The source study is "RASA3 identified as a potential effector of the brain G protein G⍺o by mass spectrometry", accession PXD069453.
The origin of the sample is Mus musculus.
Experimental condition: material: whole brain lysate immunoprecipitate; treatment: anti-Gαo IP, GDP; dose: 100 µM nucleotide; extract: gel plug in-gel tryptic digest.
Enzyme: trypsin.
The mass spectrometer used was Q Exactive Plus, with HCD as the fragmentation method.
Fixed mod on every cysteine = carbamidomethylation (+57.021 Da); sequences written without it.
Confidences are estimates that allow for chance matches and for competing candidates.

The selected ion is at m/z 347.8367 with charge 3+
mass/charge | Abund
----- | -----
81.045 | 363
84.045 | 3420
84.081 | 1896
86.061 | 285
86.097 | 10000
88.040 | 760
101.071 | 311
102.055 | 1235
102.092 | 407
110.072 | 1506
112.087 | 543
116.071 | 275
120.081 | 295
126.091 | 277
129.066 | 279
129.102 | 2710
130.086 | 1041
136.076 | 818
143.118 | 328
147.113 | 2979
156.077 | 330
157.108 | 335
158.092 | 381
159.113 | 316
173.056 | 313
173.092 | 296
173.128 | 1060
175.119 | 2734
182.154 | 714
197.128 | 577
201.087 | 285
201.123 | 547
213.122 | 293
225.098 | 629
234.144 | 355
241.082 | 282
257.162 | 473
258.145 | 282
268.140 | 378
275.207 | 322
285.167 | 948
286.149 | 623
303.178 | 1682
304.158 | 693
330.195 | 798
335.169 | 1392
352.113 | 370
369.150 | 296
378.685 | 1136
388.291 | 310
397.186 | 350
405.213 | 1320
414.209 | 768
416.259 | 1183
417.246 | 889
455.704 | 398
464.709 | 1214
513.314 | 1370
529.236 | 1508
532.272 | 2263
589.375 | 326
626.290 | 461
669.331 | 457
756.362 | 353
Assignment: LGDSHDLQ[+0.9840]R
Reliability: fair, 65%
Other contenders: nothing close
Assigned peaks: [(86.10, "immonium L/I"), (88.04, "immonium D"), (110.07, "immonium H"), (112.09, "immonium R-17"), (143.12, "a2"), (157.11, "y1-18"), (158.09, "y1-17"), (175.12, "y1"), (258.15, "a3"), (286.15, "y2-18"), (304.16, "y2"), (335.17, "y5^2"), (378.69, "y6^2"), (417.25, "y3"), (455.70, "y8-18^2"), (464.71, "y8^2"), (532.27, "y4"), (669.33, "y5"), (756.36, "y6")]